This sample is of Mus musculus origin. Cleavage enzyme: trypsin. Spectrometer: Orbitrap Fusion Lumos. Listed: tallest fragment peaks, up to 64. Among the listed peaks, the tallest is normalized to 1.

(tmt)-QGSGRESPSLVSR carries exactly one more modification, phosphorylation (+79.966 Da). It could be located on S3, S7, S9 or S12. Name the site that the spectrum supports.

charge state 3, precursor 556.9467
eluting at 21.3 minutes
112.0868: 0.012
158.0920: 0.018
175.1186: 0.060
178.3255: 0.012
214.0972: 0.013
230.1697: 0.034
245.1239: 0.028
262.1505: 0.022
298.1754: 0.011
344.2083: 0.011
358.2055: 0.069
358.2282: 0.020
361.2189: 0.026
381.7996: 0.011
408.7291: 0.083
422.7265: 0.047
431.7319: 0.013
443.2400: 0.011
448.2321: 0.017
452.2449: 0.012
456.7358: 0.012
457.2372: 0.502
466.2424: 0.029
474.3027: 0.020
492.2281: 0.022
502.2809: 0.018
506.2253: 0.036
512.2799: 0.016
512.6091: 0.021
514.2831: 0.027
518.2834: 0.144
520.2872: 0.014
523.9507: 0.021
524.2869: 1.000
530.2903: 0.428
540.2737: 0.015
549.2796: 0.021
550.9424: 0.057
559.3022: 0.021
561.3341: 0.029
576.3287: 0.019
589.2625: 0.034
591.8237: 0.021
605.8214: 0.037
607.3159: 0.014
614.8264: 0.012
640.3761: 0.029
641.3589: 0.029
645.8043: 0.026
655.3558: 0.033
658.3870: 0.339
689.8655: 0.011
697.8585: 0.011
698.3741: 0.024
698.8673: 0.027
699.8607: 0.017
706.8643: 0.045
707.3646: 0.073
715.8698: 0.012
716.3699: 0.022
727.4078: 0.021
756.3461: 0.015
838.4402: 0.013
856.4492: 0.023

Site: S7. Peptide: (tmt)-QGSGRES(ph)PSLVSR. Looking at b7^2 at 506.2253, y5 at 561.3341 and y6 at 658.3870, the match is with S7, not with S9. Checked against b5^2 at 358.2055, b6^2 at 422.7265 and b4 at 559.3022: S7 fits, no fit for S3. Putting the modification on S7 matches b7^2 at 506.2253, y5 at 561.3341 and y6 at 658.3870; putting it on S12 does not.

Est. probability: 99%
Marked peaks: 175.1186 y1 | 262.1505 y2 | 361.2189 y3 | 474.3027 y4 | 561.3341 y5 | 658.3870 y6 | 358.2282 b1 | 502.2809 b3 | 559.3022 b4 | 358.2055 b5^2 | 422.7265 b6^2 | 506.2253 b7^2 | 158.0920 y1-NH3 | 245.1239 y2-NH3 | 640.3761 y6-H2O | 641.3589 y6-NH3 | 727.4078 y7-H3PO4 | 856.4492 y8-H3PO4 | 607.3159 y12-H3PO4^2 | 698.3741 b5-NH3 | 457.2372 b7-H3PO4^2 | 549.2796 b9-H3PO4^2 | 589.2625 b9-H2O^2 | 605.8214 b10-H3PO4^2 | 645.8043 b10-H2O^2 | 655.3558 b11-H3PO4^2 | 698.8673 b12-H3PO4^2 | 524.2869 prec-H3PO4^3 | 550.9424 prec-H2O^3 | 298.1754 int PSL | 112.0868 imm R-NH3 | 230.1697 whole tag